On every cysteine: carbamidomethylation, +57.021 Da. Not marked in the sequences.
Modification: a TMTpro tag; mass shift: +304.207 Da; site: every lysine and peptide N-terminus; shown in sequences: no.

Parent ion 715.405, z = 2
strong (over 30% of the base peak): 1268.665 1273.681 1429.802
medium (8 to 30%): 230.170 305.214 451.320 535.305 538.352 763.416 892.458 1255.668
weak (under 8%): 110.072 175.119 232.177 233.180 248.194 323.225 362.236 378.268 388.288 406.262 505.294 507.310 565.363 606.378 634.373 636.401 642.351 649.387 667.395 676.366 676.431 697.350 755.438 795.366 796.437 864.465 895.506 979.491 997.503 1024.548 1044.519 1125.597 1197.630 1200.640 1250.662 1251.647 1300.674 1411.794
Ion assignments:
451.320  y1 +K
538.352  y2 +S
667.395  y3 +E
796.437  y4 +E
895.506  y5 +V
1024.548  y6 +E
406.262  b1 +T
535.305  b2 +E
634.373  b3 +V
763.416  b4 +E
892.458  b5 +E
979.491  b6 +S
649.387  y3-H2O
378.268  a1
507.310  a2
606.378  a3
864.465  a5
1429.802  prec
305.214  whole tag
Leading candidate: TEVEESK (prob. 99%)
Formula: C49[13C]14H106N10[15N]4O22 | Backbone bonds with an ion: 6 of 6 | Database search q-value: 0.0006 | Protein: Homer protein homolog 2 (HOMER2, A0A9F5J372) | Species: Python bivittatus | Observed mass: 1428.795 Da

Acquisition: The biological source of the sample is Python bivittatus. Sample conditions: material: heart ventricle tissue; mixed: pooled feeding timepoints (TMT multiplex). Peptides were generated by digestion with trypsin. Spectrometer: Q Exactive HF-X. The software merged each recognised isotope cluster into one peak at charge 1.